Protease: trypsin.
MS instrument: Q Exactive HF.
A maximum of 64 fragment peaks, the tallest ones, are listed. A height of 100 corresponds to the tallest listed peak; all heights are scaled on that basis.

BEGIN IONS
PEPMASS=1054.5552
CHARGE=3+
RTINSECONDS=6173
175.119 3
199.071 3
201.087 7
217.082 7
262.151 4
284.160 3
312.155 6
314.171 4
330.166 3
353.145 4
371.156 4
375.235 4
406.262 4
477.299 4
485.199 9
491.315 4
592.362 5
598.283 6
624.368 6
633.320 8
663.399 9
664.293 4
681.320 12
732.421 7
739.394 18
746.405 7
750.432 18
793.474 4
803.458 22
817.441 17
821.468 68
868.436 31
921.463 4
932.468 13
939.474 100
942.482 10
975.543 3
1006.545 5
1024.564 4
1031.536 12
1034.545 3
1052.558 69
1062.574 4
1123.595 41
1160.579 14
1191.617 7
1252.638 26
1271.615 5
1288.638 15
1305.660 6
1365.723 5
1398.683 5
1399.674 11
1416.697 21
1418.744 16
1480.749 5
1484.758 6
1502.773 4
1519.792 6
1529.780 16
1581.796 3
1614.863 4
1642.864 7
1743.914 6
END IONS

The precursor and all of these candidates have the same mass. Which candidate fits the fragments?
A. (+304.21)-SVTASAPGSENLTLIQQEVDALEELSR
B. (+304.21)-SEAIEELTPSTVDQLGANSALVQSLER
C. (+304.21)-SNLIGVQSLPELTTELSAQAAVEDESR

It's A: (+304.21)-SVTASAPGSENLTLIQQEVDALEELSR. Tally of matched b and y ions: 25 for A, 1 for B and 2 for C.

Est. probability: 99%
Peak annotations: 175.119 (y(1)), 199.071 (internal SE-H2O), 217.082 (internal SE), 262.151 (y(2)), 312.155 (internal ELS-H2O), 314.171 (internal ALE), 330.166 (internal ELS), 371.156 (internal PGSE), 375.235 (y(3)), 485.199 (internal PGSEN), 491.315 (b(2)), 592.362 (b(3)), 598.283 (internal PGSENL), 633.320 (y(5)), 663.399 (b(4)), 732.421 (b(5)-H2O), 746.405 (y(6)), 750.432 (b(5)), 793.474 (a(6)), 803.458 (b(6)-H2O), 817.441 (y(7)), 821.468 (b(6)), 932.468 (y(8)), 975.543 (b(8)), 1031.536 (y(9)), 1062.574 (b(9)), 1160.579 (y(10)), 1191.617 (b(10)), 1271.615 (y(11)-NH3), 1288.638 (y(11)), 1305.660 (b(11)), 1398.683 (y(12)-H2O), 1399.674 (y(12)-NH3), 1416.697 (y(12)), 1418.744 (b(12)), 1502.773 (b(13)-NH3), 1519.792 (b(13)), 1529.780 (y(13)), 1614.863 (b(14)-H2O), 1642.864 (y(14)), 1743.914 (y(15))